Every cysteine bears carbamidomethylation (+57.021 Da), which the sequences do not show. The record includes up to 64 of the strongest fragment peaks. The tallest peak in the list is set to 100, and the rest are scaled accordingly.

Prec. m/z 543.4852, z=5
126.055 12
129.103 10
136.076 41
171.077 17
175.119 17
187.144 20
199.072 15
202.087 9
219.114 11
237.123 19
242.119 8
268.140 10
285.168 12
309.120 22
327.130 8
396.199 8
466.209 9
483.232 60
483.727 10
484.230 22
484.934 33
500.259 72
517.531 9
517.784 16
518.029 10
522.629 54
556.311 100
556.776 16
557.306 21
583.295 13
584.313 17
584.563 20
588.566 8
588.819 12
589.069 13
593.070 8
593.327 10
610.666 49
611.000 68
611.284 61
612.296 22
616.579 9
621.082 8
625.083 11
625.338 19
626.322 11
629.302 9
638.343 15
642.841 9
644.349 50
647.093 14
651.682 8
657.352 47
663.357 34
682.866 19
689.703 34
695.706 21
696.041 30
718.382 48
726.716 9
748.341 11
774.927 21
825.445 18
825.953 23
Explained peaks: imm Y = 136.076 | y1 = 175.119 | b2-H2O = 199.072 | b4-H2O 2+ = 242.119 | QR internal = 285.168 | b3-H2O = 327.130 | b4-H2O = 483.232 | y12 3+ = 484.934 | SQRQ internal = 500.259 | y13 3+ = 522.629 | y14 3+ = 556.311 | y15 3+ = 610.666 | y15 3+ M+1 = 611.000 | y10-NH3 2+ = 626.322 | b5 = 629.302 | y16 3+ = 644.349 | y17 3+ = 663.357 | y11-NH3 2+ = 682.866 | y18 3+ = 695.706 | y18 3+ M+1 = 696.041 | y12-NH3 2+ = 718.382 | y13-NH3 2+ = 774.927 | y14-NH3 2+ = 825.445 | y14-NH3 2+ M+1 = 825.953
ID: ESQRQPGTYTLALRFGSQTRNFR
Confidence: 90%
Other possibilities: none
Mods: none
Elemental formula: C117H185N39O36
Theoretical neutral mass: 2712.3844 Da
Mass error: +1.9 ppm
Intensity explained: 57%
Organism: Homo sapiens

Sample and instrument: The sample was sourced from Homo sapiens. The enzyme used for digestion was trypsin. The peptide ions were fragmented by HCD.